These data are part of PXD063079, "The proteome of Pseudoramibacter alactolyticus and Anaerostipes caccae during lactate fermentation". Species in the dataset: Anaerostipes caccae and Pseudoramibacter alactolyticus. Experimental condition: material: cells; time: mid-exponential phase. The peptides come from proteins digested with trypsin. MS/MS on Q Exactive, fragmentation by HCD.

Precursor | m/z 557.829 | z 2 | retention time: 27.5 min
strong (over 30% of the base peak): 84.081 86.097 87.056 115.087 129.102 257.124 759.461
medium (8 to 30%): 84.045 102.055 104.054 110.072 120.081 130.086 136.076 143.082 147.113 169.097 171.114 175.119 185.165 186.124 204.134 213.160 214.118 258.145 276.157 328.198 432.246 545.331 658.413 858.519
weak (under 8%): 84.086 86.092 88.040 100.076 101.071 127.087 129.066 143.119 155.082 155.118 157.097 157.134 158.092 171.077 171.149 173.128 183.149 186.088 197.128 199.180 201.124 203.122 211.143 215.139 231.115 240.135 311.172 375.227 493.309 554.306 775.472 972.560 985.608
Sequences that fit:
1) AANVTLIGVEK, probability 99%
Elemental formula: C49H87N13O16
Theoretical neutral mass: 1113.6394 Da
Explained intensity: 72%
Measured neutral mass: 1113.643 Da
Residues the ladder does not order: none
Interpreted peaks: 84.045: Imm-E-H2O; 84.081: Imm-K-NH3; 86.097: Imm-L/I; 87.056: Imm-N; 102.055: Imm-E; 115.087: a2; 129.102: y1-H2O; 130.086: y1-NH3; 143.082: b2; 143.119: IG-CO internal; 147.113: y1; 157.097: GV internal; 158.092: AN-CO internal; 171.114: IG internal; 173.128: VT-CO internal; 186.088: AN internal; 186.124: NV-CO internal; 197.128: TL-H2O internal; 201.124: VT internal; 214.118: NV internal; 215.139: TL internal; 257.124: b3; 258.145: y2-H2O; 276.157: y2; 375.227: y3; 432.246: y4; 545.331: y5; 658.413: y6; 759.461: y7